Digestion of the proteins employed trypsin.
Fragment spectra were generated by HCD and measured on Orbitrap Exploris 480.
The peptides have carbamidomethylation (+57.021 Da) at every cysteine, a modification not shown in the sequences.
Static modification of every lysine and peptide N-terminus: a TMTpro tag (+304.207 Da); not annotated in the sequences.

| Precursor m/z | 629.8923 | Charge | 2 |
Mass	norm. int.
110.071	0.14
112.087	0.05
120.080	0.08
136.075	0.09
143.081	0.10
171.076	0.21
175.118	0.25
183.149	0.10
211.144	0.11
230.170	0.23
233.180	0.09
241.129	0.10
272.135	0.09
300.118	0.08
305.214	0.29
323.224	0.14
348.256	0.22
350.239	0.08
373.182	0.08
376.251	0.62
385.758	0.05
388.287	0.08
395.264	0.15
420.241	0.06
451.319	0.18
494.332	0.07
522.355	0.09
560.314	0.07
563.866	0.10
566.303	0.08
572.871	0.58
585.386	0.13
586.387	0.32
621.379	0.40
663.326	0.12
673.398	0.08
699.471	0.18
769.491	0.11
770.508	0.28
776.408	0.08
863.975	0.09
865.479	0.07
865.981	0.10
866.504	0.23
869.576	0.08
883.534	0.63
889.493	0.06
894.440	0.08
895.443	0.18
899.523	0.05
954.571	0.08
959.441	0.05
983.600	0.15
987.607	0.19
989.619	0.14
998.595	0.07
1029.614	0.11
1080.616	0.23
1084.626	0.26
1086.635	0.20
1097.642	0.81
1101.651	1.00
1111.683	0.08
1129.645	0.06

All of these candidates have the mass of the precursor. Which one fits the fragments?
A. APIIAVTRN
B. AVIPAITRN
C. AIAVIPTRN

APIIAVTRN, choice A.

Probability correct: 0.99
Peak identities: 560.314 y5, 673.398 y6, 883.534 y8, 376.251 b1, 586.387 b3, 699.471 b4, 770.508 b5, 869.576 b6, 563.866 b8^2+, 272.135 y2-NH3, 373.182 y3-NH3, 866.504 y8-NH3, 348.256 a1, 621.379 precursor-NH3^2+, 395.264 internal PIIA, 494.332 internal PIIAV, 112.087 R-NH3 immonium, 305.214 cleaved tag